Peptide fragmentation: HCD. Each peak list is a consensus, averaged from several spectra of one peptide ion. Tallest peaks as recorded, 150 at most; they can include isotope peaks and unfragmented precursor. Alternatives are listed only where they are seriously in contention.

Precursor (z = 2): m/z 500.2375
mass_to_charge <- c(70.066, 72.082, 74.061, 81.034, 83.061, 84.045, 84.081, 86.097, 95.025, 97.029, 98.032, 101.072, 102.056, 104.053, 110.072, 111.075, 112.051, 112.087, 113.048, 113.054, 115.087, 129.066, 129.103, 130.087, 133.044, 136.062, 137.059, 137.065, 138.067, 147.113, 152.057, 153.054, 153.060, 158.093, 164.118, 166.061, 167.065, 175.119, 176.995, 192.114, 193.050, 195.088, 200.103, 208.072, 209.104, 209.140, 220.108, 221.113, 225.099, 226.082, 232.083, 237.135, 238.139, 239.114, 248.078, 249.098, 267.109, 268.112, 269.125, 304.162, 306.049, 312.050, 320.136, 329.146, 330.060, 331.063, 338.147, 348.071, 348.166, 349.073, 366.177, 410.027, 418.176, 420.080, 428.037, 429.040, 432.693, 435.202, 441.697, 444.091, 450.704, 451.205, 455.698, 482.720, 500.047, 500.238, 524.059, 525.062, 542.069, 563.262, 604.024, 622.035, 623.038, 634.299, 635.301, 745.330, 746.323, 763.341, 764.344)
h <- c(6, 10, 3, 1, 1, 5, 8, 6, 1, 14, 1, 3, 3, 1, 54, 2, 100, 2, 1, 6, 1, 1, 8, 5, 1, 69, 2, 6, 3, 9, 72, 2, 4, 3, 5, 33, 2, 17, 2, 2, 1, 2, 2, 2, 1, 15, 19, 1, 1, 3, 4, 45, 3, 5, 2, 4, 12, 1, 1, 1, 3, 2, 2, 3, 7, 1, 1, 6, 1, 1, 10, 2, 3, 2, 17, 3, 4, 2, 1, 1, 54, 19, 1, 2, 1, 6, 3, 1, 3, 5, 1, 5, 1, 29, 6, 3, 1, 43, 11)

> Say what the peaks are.
y1 +R = 175.119 | y2 +E = 304.162 | y3 +M = 435.202 | y4 +Q = 563.262 | y5 +A = 634.299 | y6 +E = 763.341 | y7 2+ +H = 450.704 | b2 +VH = 237.135 | b3 +E = 366.177 | y1-NH3 = 158.093 | y3-NH3 = 418.176 | y6-H2O = 745.330 | y7-H2O 2+ = 441.697 | b3-H2O = 348.166 | a2 = 209.140 | parent 2+ = 500.238 | int. HEA-H2O = 320.136 | int. EAQ = 329.146 | int. HEA = 338.147 | imm V = 72.082 | imm E-H2O = 84.045 | imm Q = 101.072 | imm E = 102.056 | imm M = 104.053 | imm H = 110.072 | imm R-NH3 = 112.087 | imm H M+1 = 111.075 | b2 M+1 = 238.139 | y7 2+ M+1 = 451.205 | y5 M+1 = 635.301 | y6-H2O M+1 = 746.323 | y6 M+1 = 764.344

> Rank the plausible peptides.
VHEAQMER (high)

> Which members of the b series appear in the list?
b2 and b3.

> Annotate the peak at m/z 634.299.
Assignment for m/z 634.299: y5, i.e. the last 5 residues (AQMER), charge 1+.

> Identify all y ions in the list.
y1, y2, y3, y4, y5, y6 and y7.

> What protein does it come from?
Relaxosome protein TraM (traM, P10026), residues 49 to 56.